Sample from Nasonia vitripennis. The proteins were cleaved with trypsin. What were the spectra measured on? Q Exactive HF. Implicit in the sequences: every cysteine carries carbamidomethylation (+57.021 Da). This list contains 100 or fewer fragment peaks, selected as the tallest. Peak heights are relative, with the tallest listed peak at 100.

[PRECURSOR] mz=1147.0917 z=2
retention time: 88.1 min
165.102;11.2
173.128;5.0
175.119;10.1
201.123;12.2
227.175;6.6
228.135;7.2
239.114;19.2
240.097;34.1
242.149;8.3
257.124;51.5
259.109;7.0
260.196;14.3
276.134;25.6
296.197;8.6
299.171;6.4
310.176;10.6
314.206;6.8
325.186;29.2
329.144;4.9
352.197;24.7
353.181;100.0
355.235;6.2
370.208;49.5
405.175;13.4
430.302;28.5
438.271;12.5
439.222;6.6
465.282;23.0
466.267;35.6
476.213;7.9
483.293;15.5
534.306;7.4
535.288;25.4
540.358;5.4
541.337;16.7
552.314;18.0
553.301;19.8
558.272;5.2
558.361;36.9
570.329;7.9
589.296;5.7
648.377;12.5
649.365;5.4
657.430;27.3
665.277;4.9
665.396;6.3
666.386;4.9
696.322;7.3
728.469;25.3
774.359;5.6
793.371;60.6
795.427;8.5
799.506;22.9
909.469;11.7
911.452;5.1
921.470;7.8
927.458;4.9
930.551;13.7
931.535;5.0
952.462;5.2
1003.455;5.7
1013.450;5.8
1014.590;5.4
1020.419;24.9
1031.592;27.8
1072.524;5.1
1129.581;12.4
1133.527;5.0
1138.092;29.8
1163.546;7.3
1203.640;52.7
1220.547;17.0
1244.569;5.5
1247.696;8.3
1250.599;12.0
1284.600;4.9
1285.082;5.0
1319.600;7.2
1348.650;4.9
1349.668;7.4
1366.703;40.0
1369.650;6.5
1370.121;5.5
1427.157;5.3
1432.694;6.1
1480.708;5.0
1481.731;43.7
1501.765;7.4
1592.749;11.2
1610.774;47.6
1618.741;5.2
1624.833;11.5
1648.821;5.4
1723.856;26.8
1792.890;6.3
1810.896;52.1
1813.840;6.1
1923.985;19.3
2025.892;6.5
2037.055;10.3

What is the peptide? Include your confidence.
QQLLSLEDYGDTMAAVQGLLK
How sure: 99%

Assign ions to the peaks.
260.20 → y2
430.30 → y4
558.36 → y5
657.43 → y6
728.47 → y7
799.51 → y8
930.55 → y9
1031.59 → y10
1203.64 → y12
1366.70 → y13
1481.73 → y14
1610.77 → y15
1723.86 → y16
1810.90 → y17
1923.99 → y18
2037.06 → y19
257.12 → b2
370.21 → b3
483.29 → b4
570.33 → b5
541.34 → y5-NH3
1349.67 → y13-NH3
1592.75 → y15-H2O
1792.89 → y17-H2O
239.11 → b2-H2O
240.10 → b2-NH3
352.20 → b3-H2O
353.18 → b3-NH3
465.28 → b4-H2O
466.27 → b4-NH3
552.31 → b5-H2O
553.30 → b5-NH3
665.40 → b6-H2O
666.39 → b6-NH3
795.43 → b7-NH3
909.47 → b8-H2O
1072.52 → b9-H2O
1244.57 → b11-H2O
1618.74 → b15-H2O
1138.09 → precursor-H2O²⁺
173.13 → int(LS-CO)
201.12 → int(LS)
227.18 → int(LL)
228.14 → int(VQ)
242.15 → int(QL)
296.20 → int(LLS-H2O)
299.17 → int(AVQ)
314.21 → int(LLS)
355.24 → int(QLL)

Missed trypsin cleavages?
The peptide contains none.

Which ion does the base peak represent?
m/z 353.181, ion b3-NH3, the first 3 residues (QQL), charge 1+ after loss of ammonia.